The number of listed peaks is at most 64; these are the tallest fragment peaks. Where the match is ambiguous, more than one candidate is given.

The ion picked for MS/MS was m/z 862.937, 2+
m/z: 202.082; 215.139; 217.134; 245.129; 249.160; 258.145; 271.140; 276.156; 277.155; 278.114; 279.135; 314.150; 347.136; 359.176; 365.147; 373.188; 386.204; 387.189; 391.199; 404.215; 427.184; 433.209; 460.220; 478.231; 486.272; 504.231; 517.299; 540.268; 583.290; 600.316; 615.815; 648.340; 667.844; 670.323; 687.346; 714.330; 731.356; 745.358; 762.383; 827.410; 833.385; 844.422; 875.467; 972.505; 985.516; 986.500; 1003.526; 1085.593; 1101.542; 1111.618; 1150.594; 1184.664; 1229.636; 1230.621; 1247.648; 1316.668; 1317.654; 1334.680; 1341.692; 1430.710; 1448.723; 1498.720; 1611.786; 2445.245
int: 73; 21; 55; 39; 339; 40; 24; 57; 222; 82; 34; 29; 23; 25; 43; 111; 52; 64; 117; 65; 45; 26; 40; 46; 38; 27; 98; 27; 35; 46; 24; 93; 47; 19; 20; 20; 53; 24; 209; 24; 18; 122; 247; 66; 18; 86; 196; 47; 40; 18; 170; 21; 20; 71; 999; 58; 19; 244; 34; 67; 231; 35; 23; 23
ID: IYNSPFQLNMLQEK
Est. probability: 99%
Runners-up: nothing close
Calculated monoisotopic mass: 1723.8603 Da | Backbone bonds with an ion: 12 of 13 | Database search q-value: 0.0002 | Source protein: Transmembrane 9 superfamily member 1 (EMP70, P32802) | Protein positions: 104-117 | Measured neutral mass: 1723.859 Da | Stretches of unproven order: E13-K14
Identified fragments: internal-NS 202.082; internal-PF-CO 217.134; internal-PF 245.129; a2 249.160; y2-H2O 258.145; y2 276.156; b2 277.155; internal-YN 278.114; internal-YNS-H2O 347.136; internal-LNM 359.176; internal-YNS 365.147; b3-H2O 373.188; y3-H2O 386.204; y3-NH3 387.189; b3 391.199; y3 404.215; b4-H2O 460.220; b4 478.231; internal-PFQL 486.272; y4 517.299; internal-PFQLN 600.316; y10-NH3++ 615.815; y5 648.340; y11++ 667.844; internal-PFQLNM 731.356; y6-NH3 745.358; y6 762.383; b7-NH3 833.385; y7 875.467; y8-H2O 985.516; y8-NH3 986.500; y8 1003.526; y9 1150.594; y10-H2O 1229.636; y10-NH3 1230.621; y10 1247.648; y11-H2O 1316.668; y11-NH3 1317.654; y11 1334.680; y12-H2O 1430.710; y12 1448.723; y13 1611.786

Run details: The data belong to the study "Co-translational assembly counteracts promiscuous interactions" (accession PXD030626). Sample origin: Saccharomyces cerevisiae. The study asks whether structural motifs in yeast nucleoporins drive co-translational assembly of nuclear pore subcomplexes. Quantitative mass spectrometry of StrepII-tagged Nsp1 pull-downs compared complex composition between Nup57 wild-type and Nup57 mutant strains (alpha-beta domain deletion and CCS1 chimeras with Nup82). Experimental condition: material: affinity pull-down eluate. The protease here was trypsin. Tandem mass spectra were obtained on Orbitrap Fusion Lumos. Note that fragments of known charge are reported as if singly charged.